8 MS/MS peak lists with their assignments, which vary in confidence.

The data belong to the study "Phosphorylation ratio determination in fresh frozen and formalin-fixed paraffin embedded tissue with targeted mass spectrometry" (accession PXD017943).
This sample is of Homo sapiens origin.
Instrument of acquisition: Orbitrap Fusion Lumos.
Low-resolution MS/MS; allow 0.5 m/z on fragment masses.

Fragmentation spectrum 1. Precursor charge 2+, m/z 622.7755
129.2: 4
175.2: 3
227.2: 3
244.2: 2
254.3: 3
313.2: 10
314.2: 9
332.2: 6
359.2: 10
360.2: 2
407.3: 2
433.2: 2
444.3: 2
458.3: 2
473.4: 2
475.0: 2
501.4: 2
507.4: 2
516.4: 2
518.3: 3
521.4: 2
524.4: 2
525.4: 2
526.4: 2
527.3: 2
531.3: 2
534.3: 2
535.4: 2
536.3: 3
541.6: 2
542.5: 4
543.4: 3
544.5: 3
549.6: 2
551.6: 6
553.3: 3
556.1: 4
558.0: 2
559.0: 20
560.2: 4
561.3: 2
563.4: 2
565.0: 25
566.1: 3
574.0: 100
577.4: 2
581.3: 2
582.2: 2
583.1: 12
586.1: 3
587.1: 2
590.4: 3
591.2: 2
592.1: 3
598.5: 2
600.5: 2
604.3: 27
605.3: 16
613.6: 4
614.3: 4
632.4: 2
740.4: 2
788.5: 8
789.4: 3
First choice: SRYPQSS[+79.9663]PSR (fairly high, 90%); alternatively SRYPQS[+79.9663]SPSR (very low, 5%)
The peaks do not settle the modification site.
Labelled peaks, assuming the first:
y1	175.2
y3	359.2
y8(2+)	501.4
b3	407.3
y7-98	740.4
b2-17	227.2
b7-98	788.5
a5	604.3
p-98(2+)	574.0
y3 isotope	360.2
b7-98 isotope	789.4

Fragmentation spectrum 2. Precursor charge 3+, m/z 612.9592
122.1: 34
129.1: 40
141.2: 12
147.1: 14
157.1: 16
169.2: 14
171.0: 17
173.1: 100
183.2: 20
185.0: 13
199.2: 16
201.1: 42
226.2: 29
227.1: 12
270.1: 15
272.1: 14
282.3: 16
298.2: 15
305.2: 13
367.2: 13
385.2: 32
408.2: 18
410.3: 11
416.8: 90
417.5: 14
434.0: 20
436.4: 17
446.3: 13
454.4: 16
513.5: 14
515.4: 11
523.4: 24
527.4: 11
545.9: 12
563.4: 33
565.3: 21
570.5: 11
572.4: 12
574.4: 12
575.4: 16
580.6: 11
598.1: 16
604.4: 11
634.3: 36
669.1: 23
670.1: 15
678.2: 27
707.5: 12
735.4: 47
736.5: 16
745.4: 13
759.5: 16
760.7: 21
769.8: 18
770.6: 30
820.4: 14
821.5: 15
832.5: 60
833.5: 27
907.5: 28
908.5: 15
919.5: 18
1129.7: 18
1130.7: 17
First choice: SLS[+79.9663]DPKPLSPTAEESAK (medium, 80%); alternatively S[+79.9663]LSDPKPLSPTAEESAK (very low, 15%)
The peaks do not settle the modification site.
Labelled peaks, assuming the first:
y1	147.1
y3	305.2
y5	563.4
y5(2+)	282.3
y6	634.3
y7	735.4
y8	832.5
y8(2+)	416.8
y9	919.5
y11	1129.7
y11(2+)	565.3
y13(2+)	678.2
b2	201.1
y1-18	129.1
b2-18	183.2
b3-98	270.1
b4-98	385.2
b7-98	707.5
b9-98	907.5
b9-98(2+)	454.4
a2	173.1
p-98(3+)	580.6
y7 isotope	736.5
y8 isotope	833.5
b9-98 isotope	908.5

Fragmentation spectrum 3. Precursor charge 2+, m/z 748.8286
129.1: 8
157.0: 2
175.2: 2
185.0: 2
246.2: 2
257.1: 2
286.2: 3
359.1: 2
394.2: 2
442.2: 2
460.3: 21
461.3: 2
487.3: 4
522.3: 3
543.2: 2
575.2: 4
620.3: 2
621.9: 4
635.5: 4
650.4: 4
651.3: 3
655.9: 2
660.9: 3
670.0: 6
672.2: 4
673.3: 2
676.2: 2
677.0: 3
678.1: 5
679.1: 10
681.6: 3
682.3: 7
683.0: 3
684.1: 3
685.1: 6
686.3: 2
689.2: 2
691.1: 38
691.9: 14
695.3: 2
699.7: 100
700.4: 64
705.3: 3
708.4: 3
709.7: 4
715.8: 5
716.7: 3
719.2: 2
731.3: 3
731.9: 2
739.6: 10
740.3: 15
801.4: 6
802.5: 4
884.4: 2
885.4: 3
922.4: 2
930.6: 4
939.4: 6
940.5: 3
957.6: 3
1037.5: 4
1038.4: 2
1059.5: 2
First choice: ERPS[+79.9663]SREDTPSR (medium, 70%); alternatively ERPSS[+79.9663]REDTPSR (very low, 25%)
The peaks do not settle the modification site.
Labelled peaks, assuming the first:
y1	175.2
y4	460.3
y5	575.2
b2	286.2
b7	922.4
b8	1037.5
y1-18	157.0
y4-18	442.2
b6-98	695.3
b8-98	939.4
a4	522.3
p-98(2+)	699.7
p-18(2+)	739.6
y4 isotope	461.3
b8-98 isotope	940.5
b8 isotope	1038.4

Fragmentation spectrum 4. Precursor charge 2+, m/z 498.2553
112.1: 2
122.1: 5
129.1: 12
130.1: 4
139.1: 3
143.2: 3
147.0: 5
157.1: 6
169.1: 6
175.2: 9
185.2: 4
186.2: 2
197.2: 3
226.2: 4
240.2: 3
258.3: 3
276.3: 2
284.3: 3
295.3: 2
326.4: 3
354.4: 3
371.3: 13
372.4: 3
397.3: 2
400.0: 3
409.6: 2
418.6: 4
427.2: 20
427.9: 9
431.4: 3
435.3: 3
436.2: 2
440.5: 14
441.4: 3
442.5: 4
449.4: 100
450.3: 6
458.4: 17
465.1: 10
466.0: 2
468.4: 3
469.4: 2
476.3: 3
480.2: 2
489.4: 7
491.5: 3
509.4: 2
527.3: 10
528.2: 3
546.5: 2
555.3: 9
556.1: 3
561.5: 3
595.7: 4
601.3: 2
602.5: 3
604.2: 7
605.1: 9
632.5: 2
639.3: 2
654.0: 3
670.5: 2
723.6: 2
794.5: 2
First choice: RLSTS[+79.9663]PVR (medium, 70%); alternatively RLST[+79.9663]SPVR (very low, 20%)
The peaks do not settle the modification site.
Labelled peaks, assuming the first:
y1	175.2
y3	371.3
y5	639.3
b4	458.4
y1-18	157.1
b5-98	527.3
b7-98	723.6
a1	129.1
y4-98 or b4-18	440.5
p-98(2+)	449.4
y3 isotope	372.4
b5-98 isotope	528.2

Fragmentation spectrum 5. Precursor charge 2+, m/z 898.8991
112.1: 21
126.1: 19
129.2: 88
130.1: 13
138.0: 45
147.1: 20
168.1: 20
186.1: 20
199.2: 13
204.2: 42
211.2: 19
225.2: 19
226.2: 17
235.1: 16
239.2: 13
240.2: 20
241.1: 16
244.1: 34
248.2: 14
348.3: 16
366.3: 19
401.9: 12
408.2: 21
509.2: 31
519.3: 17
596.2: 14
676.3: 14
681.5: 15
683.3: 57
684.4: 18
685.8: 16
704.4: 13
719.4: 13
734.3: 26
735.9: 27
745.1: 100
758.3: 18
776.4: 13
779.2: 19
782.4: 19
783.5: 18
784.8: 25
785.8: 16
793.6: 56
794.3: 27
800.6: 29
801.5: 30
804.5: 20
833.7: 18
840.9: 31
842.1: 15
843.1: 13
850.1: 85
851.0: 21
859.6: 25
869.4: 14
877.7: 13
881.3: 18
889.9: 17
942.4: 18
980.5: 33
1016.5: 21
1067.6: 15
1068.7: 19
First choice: LPHS[+79.9663]QSSPTVSSTC[+57.0215]TK (low, 55%); alternatively LPHSQS[+79.9663]SPTVSSTC[+57.0215]TK (very low, 30%); alternatively LPHSQSS[+79.9663]PTVSSTC[+57.0215]TK (very low, 10%)
The peaks do not settle the modification site.
Labelled peaks, assuming the first:
y1	147.1
y2	248.2
y3	408.2
y4	509.2
y5	596.2
y6	683.3
y7	782.4
y9	980.5
y10	1067.6
b2	211.2
b3	348.3
y1-18	129.2
y14-98(2+)	745.1
y15-98(2+)	793.6
b7-98	719.4
b10-98	1016.5
p-98(2+)	850.1
p-18(2+)	889.9
y6 isotope	684.4

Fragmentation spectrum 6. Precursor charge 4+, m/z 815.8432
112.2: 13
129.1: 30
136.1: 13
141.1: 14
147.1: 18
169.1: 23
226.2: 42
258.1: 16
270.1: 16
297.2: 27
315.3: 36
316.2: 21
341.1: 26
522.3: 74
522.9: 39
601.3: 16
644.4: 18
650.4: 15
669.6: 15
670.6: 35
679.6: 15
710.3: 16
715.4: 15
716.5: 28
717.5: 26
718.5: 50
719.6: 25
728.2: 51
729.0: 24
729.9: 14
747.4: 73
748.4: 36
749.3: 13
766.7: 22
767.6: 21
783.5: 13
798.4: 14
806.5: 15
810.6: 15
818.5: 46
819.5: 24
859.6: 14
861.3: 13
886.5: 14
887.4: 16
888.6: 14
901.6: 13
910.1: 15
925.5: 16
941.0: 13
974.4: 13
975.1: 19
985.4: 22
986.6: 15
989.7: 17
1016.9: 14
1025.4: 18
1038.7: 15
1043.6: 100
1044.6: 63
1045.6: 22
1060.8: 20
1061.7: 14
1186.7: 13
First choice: AGET[+79.9663]PSEEKKGEGDAAT[+79.9663]EQAAPQAPASSEEK (low, 45%); alternatively AGET[+79.9663]PS[+79.9663]EEKKGEGDAATEQAAPQAPASSEEK (low, 45%); alternatively AGETPS[+79.9663]EEKKGEGDAAT[+79.9663]EQAAPQAPASSEEK (very low, 10%)
The peaks do not settle the modification site.
Labelled peaks, assuming the first:
y1	147.1
y6	650.4
y7	747.4
y8	818.5
y10	1043.6
y10(2+)	522.3
y18(2+)	941.0
b2	129.1
b3	258.1
b17(2+)	910.1
b18(2+)	974.4
b19(2+)	1038.7
b20(3+)	716.5
b4-98	341.1
b16-18(2+)	810.6
b18-98(2+)	925.5
b19-98(2+)	989.7
b21-98(2+)	1060.8
y7 isotope	748.4
y10 isotope	1044.6

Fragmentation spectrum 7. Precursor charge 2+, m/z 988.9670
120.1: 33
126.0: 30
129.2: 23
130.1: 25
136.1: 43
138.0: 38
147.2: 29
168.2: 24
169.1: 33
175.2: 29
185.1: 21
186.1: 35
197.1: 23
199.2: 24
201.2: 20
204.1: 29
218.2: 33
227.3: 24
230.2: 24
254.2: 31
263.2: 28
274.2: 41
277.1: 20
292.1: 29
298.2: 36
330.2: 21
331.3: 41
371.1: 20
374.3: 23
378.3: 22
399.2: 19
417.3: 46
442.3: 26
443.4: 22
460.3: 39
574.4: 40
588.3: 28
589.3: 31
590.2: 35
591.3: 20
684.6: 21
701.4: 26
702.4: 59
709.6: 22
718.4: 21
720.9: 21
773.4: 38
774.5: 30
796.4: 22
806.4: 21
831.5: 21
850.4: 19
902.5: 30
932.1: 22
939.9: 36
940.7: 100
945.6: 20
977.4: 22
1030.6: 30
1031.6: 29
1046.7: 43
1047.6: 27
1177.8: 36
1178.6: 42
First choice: T[+79.9663]ITFEQFQEALEELAK (fairly high, 85%); alternatively TIT[+79.9663]FEQFQEALEELAK (very low, 10%)
The peaks do not settle the modification site.
Labelled peaks, assuming the first:
y1	147.2
y2	218.2
y3	331.3
y4	460.3
y5	589.3
y6	702.4
y7	773.4
y8	902.5
y9	1030.6
y10	1177.8
y1-18	129.2
y1-17	130.1
y2-17	201.2
y4-18	442.3
b2-98	197.1
b2-18	277.1
b3-98	298.2
b5-98	574.4
b8-98	977.4
p-98(2+)	939.9
Imm-F	120.1

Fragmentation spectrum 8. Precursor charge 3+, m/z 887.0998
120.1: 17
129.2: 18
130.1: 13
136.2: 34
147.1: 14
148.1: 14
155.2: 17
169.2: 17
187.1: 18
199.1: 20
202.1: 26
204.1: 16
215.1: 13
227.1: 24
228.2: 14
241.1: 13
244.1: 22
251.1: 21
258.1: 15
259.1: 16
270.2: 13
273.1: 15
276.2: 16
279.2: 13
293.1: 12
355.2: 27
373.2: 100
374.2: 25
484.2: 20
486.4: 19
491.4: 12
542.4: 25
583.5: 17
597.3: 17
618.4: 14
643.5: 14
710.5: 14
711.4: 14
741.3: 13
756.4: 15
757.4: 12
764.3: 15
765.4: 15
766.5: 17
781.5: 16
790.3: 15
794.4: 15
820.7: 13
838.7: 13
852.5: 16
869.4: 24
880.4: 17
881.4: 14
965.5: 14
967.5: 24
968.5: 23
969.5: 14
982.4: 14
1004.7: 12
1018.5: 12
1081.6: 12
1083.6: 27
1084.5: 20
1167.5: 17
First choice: NSAPEQELLVQDAT[+79.9663]PVSNSLLPEK (low, 50%); alternatively NSAPEQELLVQDATPVSNS[+79.9663]LLPEK (low, 40%); alternatively NSAPEQELLVQDATPVS[+79.9663]NSLLPEK (very low, 5%)
The peaks do not settle the modification site.
Labelled peaks, assuming the first:
y1	147.1
y2	276.2
y3	373.2
y3(2+)	187.1
y4	486.4
y10	1083.6
y10(2+)	542.4
b2	202.1
b3	273.1
b7	756.4
b8	869.4
b10	1081.6
y2-18	258.1
y2-17	259.1
y3-18	355.2
b9 or b19-98(2+)	982.4
y3 isotope	374.2
y10 isotope	1084.5